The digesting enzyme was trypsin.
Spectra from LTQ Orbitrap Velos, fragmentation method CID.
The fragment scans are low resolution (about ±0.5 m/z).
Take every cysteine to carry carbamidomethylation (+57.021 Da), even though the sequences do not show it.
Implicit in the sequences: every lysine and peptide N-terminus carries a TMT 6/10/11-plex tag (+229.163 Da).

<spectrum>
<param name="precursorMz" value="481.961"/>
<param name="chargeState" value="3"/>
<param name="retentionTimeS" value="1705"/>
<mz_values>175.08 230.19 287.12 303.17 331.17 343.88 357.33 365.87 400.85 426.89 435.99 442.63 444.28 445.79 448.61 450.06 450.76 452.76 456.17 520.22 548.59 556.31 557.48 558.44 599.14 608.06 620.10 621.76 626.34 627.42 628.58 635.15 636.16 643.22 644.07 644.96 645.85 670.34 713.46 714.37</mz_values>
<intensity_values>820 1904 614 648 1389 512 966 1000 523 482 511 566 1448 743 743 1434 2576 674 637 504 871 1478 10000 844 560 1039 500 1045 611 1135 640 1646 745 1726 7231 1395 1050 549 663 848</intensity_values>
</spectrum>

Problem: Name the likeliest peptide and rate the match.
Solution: {"TPGAASPTKR": "95%"}

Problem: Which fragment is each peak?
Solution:
175.08 y1
303.17 a1
331.17 b1
365.87 y4^2+ or y9-H2O^3+
556.31 b4
557.48 y9^2+
626.34 b9-H2O^2+
627.42 b5
713.46 y4-NH3
714.37 b6

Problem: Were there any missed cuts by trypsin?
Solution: 1, after K9.

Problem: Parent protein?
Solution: inosine/xanthosine triphosphatase (PECAL_4P20010, A0A8J2SUX5), residues 29 to 38.